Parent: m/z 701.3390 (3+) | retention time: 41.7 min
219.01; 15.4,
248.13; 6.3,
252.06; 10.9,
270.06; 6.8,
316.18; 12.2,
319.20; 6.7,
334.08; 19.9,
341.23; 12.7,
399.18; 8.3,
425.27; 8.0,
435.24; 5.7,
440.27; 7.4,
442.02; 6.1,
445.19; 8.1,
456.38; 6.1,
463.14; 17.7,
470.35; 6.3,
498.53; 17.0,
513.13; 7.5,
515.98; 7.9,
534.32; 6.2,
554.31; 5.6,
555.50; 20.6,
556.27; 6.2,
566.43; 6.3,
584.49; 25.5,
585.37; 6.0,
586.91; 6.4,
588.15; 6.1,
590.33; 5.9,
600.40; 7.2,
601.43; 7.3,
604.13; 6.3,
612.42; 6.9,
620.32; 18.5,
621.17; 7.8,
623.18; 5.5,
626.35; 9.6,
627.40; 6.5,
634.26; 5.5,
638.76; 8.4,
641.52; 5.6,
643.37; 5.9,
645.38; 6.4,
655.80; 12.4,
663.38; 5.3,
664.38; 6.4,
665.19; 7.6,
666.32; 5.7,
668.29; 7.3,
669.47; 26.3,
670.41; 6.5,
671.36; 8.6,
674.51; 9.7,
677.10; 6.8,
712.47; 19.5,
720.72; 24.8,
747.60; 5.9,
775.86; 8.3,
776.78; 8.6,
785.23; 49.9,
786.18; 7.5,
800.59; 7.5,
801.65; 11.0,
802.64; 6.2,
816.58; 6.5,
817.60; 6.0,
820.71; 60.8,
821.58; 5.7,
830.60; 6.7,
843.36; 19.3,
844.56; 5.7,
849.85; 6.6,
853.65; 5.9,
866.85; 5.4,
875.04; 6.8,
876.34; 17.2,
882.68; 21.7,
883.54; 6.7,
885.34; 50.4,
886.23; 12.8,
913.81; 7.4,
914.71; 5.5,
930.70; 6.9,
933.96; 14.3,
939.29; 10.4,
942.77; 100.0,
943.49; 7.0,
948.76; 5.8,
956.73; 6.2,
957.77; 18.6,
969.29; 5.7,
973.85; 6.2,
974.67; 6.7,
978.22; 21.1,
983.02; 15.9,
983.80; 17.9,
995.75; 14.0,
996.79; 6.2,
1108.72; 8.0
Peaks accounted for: [(248.13, "y2 +TK"), (319.20, "y3 +A"), (456.38, "y4 +H"), (584.49, "y6 +GA"), (712.47, "y7 +K"), (882.68, "y9 +GI"), (995.75, "y10 +L"), (498.53, "y10++"), (620.32, "y12++ +ED"), (677.10, "y13++ +I"), (720.72, "y14++ +S"), (785.23, "y15++ +E"), (820.71, "y16++ +A"), (885.34, "y17++ +E"), (942.77, "y18++ +D"), (978.22, "y19++ +A"), (219.01, "b2 +M[Oxidation]A"), (334.08, "b3 +D"), (463.14, "b4 +E"), (534.32, "b5 +A"), (663.38, "b6 +E"), (316.18, "b3-H2O"), (445.19, "b4-H2O"), (585.37, "y6 isotope"), (883.54, "y9 isotope"), (996.79, "y10 isotope")]
First choice: M[Oxidation]ADEAESIEDLGIKGAHATK, 0.99
Chemical formula: C87H144N24O34S
Precursor error: -2.2 ppm
Bonds covered: 15 of 19
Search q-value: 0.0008
Observed mass: 2100.995 Da
Order not shown by the fragments: E9-D10, G12-I13, G15-A16, T19-K20

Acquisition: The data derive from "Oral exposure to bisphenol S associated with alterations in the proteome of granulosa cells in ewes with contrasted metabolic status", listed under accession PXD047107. Sampled organism(s): Ovis aries. The study examines how chronic oral bisphenol S exposure (0 or 50 µg/kg/day) affects the granulosa cell proteome of ewes on restricted or well-fed diets, in a 2x2 design with 4 pooled biological replicates per group. Sample conditions: strain: Ile-de-France; material: granulosa cells from preovulatory follicles; fraction: gel band 2. Proteolysis was carried out with trypsin. Recorded on LTQ Orbitrap Velos. Fragment tolerance: 0.5 m/z.